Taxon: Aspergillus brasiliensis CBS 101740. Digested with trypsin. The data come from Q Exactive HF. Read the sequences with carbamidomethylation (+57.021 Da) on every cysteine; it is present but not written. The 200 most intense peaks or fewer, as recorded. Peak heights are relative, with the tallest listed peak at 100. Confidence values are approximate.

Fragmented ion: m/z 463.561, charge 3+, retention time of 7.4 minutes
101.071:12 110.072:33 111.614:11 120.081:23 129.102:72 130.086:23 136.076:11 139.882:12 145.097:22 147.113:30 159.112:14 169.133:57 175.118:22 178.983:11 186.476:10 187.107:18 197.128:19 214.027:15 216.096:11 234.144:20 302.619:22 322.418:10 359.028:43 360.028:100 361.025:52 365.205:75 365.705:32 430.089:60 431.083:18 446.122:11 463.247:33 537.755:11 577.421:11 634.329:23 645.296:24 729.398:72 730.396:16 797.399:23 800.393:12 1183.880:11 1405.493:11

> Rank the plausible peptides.
VSQHHFAYNASK (prob. 99%)

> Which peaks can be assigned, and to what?
y1-H2O+: 129.102
H immonium: 110.072
y1+: 147.113
y11++: 645.296
y1-NH3+: 130.086
F immonium: 120.081
y2+: 234.144
b2+: 187.107
a2+: 159.112
Q immonium: 101.071
y7+: 800.393
y9++: 537.755
Y immonium: 136.076

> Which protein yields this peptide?
Uncharacterized protein (ASPBRDRAFT_137436, A0A1L9U4Y3), residues 184 to 195.